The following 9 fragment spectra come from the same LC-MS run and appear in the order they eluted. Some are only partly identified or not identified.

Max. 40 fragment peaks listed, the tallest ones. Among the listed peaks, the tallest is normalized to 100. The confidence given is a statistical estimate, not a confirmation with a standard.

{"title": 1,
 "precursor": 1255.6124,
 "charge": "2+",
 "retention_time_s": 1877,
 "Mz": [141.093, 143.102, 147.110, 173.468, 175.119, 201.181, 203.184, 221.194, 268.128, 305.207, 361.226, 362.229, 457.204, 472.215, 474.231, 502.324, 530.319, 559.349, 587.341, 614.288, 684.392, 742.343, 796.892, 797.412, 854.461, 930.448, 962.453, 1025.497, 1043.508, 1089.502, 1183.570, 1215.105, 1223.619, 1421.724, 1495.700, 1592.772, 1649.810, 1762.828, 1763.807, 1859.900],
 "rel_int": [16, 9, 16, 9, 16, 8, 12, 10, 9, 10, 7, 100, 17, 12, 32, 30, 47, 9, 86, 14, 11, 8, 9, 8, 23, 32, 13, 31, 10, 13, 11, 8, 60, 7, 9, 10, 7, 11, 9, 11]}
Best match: [iTRAQ8plex]-GPAGPP[Oxidation]GPP[Oxidation]GAAGTP[Oxidation]GLQGM[Oxidation]P[Oxidation]GER
Reliability: 0.35
Could also be: anything else (0.65)
Observed mass: 2509.210 Da
Peak labels: y1 175.119; y4 474.231; y10 1089.502; y20++ 962.453; b1 362.229; b3 530.319; b4 587.341; b5 684.392; b7 854.461; b14 1421.724; y4-NH3 457.204; y6-CH4SO 614.288; y7-CH4SO 742.343; y10-CH4SO 1025.497; y12-CH4SO 1183.570; y16-CH4SO 1495.700; y19-CH4SO 1762.828; a3 502.324; a4 559.349; int. GPP[Oxidation] 268.128

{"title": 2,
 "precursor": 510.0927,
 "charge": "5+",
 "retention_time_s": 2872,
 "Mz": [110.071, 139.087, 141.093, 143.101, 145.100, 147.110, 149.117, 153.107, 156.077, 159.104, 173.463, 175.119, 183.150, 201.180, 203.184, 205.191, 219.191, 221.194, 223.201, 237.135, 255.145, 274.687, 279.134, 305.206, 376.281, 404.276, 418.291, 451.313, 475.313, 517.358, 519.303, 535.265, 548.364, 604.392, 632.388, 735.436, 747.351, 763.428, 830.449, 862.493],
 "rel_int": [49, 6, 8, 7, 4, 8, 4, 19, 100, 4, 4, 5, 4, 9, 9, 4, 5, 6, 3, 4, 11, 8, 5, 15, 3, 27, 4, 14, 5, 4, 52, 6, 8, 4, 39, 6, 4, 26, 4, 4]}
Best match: [iTRAQ8plex]-VAPEEHPTLLTE[Dehydrated]APLNPK[iTRAQ8plex]
Reliability: 0.20
Could also be: [iTRAQ8plex]-VAPEEHPT[Dehydrated]LLTEAPLNPK[iTRAQ8plex] (0.05); [iTRAQ8plex]-VAPEEHPTLLT[Dehydrated]EAPLNPK[iTRAQ8plex] (0.05); anything else (0.70)
Observed mass: 2545.427 Da
Peak labels (top candidate): y1 451.313; y2 548.364; y2++ 274.687; b1 404.276; b2 475.313; b5 830.449; a1 376.281; Imm-H 110.071

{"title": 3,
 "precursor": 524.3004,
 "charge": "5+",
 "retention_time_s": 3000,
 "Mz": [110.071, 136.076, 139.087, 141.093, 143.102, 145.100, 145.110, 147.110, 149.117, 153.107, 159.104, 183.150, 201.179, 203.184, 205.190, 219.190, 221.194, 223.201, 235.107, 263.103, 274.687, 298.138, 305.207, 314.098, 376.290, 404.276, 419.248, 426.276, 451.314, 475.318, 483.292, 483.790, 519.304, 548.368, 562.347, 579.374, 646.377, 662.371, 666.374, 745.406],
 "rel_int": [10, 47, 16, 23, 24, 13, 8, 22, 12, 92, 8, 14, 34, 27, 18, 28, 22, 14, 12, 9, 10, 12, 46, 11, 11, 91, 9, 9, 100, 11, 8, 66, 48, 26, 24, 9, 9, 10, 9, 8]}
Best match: [iTRAQ8plex]-NK[iTRAQ8plex]DPLN[Deamidated]DTVVGLYQK[iTRAQ8plex]
Reliability: 0.50
Could also be: anything else (0.50)
Observed mass: 2616.466 Da
Peak labels: y1 451.314; y2 579.374; b1 419.248; b2++ 426.276; b3++ 483.790; b6++ 646.377; y2-NH3 562.347; b8-H2O++ 745.406; Imm-Y 136.076; cleaved tag 305.207

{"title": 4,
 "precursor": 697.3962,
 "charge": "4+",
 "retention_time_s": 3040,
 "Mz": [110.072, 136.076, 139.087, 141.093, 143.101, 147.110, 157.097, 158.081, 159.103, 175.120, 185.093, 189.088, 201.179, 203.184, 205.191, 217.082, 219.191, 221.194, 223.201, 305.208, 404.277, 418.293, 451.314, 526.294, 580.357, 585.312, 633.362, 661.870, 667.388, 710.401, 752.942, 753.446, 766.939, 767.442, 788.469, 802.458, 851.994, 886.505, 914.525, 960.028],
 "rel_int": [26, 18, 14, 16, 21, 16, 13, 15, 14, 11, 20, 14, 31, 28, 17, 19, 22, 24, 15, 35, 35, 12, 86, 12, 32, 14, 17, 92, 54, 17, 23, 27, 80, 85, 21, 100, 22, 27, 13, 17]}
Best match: [iTRAQ8plex]-VLDRPGPPEGPLAVSEVTSEK[iTRAQ8plex] via the M+1 peak
Reliability: 0.99
Molecular formula: C109[13C]14H205N31[15N]2O39; Calculated monoisotopic mass: 2784.5483 Da; Backbone bonds with an ion: 11 of 20; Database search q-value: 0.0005; Observed mass: 2785.556 Da (M+1 peak)
Peak labels: y1 451.314; y2 580.357; y3 667.388; b1 404.277; b9++ 633.362; b10++ 661.870; b11++ 710.401; b12++ 766.939; b13++ 802.458; b14++ 851.994; b16++ 960.028; b15-H2O++ 886.505; int. TS 189.088; int. SE 217.082; b12++ 13C 767.442

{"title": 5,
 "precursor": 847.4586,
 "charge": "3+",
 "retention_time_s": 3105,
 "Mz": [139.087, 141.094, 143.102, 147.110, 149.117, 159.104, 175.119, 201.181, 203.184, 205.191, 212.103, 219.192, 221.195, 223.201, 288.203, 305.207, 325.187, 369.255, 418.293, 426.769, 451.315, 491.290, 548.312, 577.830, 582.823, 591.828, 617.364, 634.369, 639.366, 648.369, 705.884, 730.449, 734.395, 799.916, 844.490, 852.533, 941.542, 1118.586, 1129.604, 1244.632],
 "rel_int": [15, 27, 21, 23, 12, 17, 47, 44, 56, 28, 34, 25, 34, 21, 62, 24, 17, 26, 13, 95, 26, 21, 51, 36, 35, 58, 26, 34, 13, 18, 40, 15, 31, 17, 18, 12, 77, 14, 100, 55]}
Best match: [iTRAQ8plex]-K[iTRAQ8plex]DENSIN[Deamidated]GMPNITVEIR via the M+1 peak
Reliability: 0.90
Molecular formula: C94[13C]14H183N29[15N]2O36S; Calculated monoisotopic mass: 2538.3573 Da; Backbone bonds with an ion: 14 of 16; Observed mass: 2539.354 Da (M+1 peak)
Peak labels: y1 175.119; y2 288.203; y5 617.364; y6 730.449; y7 844.490; y8 941.542; y10 1129.604; y11 1244.632; b1++ 369.255; b2 852.533; b2++ 426.769; b3++ 491.290; b4++ 548.312; b5++ 591.828; b6++ 648.369; b7++ 705.884; b8++ 734.395; b9++ 799.916; b5-H2O++ 582.823; b6-H2O++ 639.366; int. PN 212.103; int. PNI 325.187

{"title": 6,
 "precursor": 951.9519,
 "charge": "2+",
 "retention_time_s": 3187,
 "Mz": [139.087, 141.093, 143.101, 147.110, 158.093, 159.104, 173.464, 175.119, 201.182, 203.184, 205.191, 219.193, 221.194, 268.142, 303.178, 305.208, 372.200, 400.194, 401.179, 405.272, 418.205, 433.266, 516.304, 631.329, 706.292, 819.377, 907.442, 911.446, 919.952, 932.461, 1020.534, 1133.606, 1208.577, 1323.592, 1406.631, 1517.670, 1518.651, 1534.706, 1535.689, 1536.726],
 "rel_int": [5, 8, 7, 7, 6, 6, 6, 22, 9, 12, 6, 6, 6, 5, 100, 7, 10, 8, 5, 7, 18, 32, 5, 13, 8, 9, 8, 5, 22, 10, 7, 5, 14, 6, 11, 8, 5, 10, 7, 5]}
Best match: [iTRAQ8plex]-QM[Oxidation]DFELLC[Carbamidomethyl]QN[Deamidated]GAR
Reliability: 0.99
Molecular formula: C72[13C]7H127N22[15N]O27S2; Calculated monoisotopic mass: 1901.8918 Da; Backbone bonds with an ion: 9 of 12; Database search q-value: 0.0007; Observed mass: 1901.889 Da
Peak labels: y1 175.119; y3 303.178; y4 418.205; y6 706.292; y7 819.377; y8 932.461; y10 1208.577; y11 1323.592; b1 433.266; y1-NH3 158.093; y4-H2O 400.194; y4-NH3 401.179; y12-CH4SO 1406.631; b2-CH4SO 516.304; b5-CH4SO 907.442; b6-CH4SO 1020.534; b7-CH4SO 1133.606; b10-CH4SO 1536.726; a1 405.272; precursor-CH4SO++ 919.952

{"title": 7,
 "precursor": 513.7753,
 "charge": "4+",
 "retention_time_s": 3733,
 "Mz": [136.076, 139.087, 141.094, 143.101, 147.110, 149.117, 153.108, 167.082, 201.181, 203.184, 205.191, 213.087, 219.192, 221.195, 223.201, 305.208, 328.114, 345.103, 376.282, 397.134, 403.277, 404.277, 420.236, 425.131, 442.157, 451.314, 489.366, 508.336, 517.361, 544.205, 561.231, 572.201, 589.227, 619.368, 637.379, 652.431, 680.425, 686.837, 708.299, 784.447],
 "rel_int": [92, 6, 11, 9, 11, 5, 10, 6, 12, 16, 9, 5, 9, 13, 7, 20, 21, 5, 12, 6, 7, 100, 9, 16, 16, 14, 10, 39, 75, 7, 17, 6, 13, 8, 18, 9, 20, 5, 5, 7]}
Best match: [iTRAQ8plex]-VLYPN[Deamidated]DNFFEGK[iTRAQ8plex]
Reliability: 0.50
Could also be: [iTRAQ8plex]-VLYPNDN[Deamidated]FFEGK[iTRAQ8plex] (0.45)
Observed mass: 2051.072 Da
Peak labels (top candidate): y1 451.314; y2 508.336; y3 637.379; y4 784.447; y9++ 686.837; b1 404.277; b2 517.361; b3 680.425; y3-H2O 619.368; a1 376.282; a2 489.366; a3 652.431; int. PN[Deamidated] 213.087; int. PN[Deamidated]D 328.114; int. N[Deamidated]DN 345.103; Imm-Y 136.076

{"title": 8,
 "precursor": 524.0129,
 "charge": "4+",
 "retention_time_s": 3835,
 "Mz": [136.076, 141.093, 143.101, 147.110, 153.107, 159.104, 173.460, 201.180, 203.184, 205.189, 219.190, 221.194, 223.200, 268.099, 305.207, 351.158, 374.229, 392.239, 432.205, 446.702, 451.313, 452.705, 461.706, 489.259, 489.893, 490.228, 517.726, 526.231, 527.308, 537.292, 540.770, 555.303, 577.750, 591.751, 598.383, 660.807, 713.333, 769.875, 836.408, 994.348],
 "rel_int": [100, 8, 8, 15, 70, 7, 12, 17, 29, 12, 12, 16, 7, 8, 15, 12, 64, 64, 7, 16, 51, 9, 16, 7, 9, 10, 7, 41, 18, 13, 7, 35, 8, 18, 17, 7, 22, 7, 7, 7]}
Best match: unidentified
Observed mass: 2092.022 Da

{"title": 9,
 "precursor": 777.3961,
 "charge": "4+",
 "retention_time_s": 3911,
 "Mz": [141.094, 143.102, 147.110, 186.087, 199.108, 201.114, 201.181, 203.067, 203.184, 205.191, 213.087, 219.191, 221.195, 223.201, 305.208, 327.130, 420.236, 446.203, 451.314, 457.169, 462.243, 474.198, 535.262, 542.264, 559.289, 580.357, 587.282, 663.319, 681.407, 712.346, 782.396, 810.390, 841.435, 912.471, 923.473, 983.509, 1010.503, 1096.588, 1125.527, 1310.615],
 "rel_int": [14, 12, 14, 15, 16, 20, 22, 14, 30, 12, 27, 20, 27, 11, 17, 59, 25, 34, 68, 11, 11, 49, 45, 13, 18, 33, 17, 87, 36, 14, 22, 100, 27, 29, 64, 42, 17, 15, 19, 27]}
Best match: [iTRAQ8plex]-DDQFLSDGQLLPDNFIAAC[Carbamidomethyl]TEK[iTRAQ8plex] via the M+1 peak
Reliability: 0.95
Molecular formula: C122[13C]14H213N33[15N]2O45S; Calculated monoisotopic mass: 3104.5586 Da; Backbone bonds with an ion: 15 of 21; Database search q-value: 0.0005; Observed mass: 3105.555 Da (M+1 peak)
Peak labels: y1 451.314; y2 580.357; y3 681.407; y4 841.435; y5 912.471; y6 983.509; y7 1096.588; b1 420.236; b2 535.262; b3 663.319; b4 810.390; b5 923.473; b6 1010.503; b7 1125.527; b9 1310.615; a4 782.396; int. GQ 186.087; int. SD 203.067; int. PD 213.087; int. PDN 327.130; int. PDNF 474.198; int. PDNFI 587.282

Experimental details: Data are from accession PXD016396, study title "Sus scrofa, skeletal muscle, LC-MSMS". Sampled organism(s): Sus scrofa domesticus. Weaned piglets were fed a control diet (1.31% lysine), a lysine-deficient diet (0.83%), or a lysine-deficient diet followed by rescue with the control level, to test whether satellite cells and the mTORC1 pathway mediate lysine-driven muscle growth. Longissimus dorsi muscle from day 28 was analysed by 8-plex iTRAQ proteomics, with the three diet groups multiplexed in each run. Conditions of this sample: run type: fraction series; strain: Duroc x Landrace x Large White crossbred; material: longissimus dorsi skeletal muscle; multiplexed diets: control (1.31% lysine), lysine deficiency (0.83% lysine), lysine rescue, pooled reference; fraction: 12. Peptides were generated by digestion with trypsin. Tandem mass spectra were obtained on Orbitrap Fusion by means of HCD fragmentation.